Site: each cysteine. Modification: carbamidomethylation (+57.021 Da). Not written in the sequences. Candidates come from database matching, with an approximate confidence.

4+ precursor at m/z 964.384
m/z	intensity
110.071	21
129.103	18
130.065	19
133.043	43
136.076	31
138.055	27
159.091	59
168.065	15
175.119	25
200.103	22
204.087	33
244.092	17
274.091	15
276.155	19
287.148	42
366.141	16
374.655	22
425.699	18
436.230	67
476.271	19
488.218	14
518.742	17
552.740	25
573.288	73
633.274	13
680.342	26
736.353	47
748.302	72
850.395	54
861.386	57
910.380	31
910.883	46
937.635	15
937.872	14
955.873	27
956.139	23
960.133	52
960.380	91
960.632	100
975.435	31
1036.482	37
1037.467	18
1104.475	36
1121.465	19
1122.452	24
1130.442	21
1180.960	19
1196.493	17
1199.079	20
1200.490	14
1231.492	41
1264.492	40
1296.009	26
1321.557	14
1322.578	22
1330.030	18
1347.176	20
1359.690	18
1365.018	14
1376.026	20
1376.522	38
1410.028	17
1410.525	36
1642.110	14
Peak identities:
| m/z | ion |
|---|---|
| 175.119 | y1 |
| 436.230 | y4 |
| 573.288 | y5 |
| 287.148 | y5++ |
| 736.353 | y6 |
| 850.395 | y7 |
| 425.699 | y7++ |
| 1036.482 | y8 |
| 518.742 | y8++ |
| 1196.493 | y9 |
| 1130.442 | y17++ |
| 1180.960 | y18++ |
| 1231.492 | y19++ |
| 1296.009 | y20++ |
| 1376.026 | y21++ |
| 633.274 | b5 |
| 748.302 | b6 |
| 374.655 | b6++ |
| 861.386 | b7 |
| 975.435 | b8 |
| 488.218 | b8++ |
| 1104.475 | b9 |
| 552.740 | b9++ |
| 1264.492 | b10 |
| 1410.028 | b22++ |
| 366.141 | b6-NH3++ |
| 1376.522 | b11-NH3 |
| 960.133 | precursor-NH3++++ |
| 244.092 | int QD |
| 110.071 | immonium H |
| 133.043 | immonium C(cam) |
| 136.076 | immonium Y |
| 159.091 | immonium W |
| 960.380 | precursor-NH3++++ M+1 |
| 960.632 | precursor-NH3++++ M+2 |
| 1410.525 | b22++ M+1 |
Matches:
1) SRTCQDINECETTNECREDEMCWNYHGGFR | 99%
Modifications: only the fixed ones; Calculated monoisotopic mass: 3853.5032 Da; Intensity explained: 70%; Backbone bonds with an ion: 16 of 29; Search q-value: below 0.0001; Protein's organism: Homo sapiens; Measured neutral mass: 3853.507 Da; Residues whose order the peaks leave open: S1-Q5, N14-M21, G27-F29

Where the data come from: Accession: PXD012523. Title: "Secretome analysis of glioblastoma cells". Biological source: Homo sapiens. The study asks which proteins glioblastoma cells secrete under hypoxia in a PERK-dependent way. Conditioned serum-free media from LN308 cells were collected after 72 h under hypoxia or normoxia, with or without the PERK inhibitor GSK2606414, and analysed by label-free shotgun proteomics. Sample details: strain: LN308 glioblastoma cell line; material: conditioned medium (secretome); medium: serum-free DMEM; extract: ethanol-precipitated proteins, tryptic digest. Cleavage enzyme: trypsin. Acquired on Q Exactive with HCD.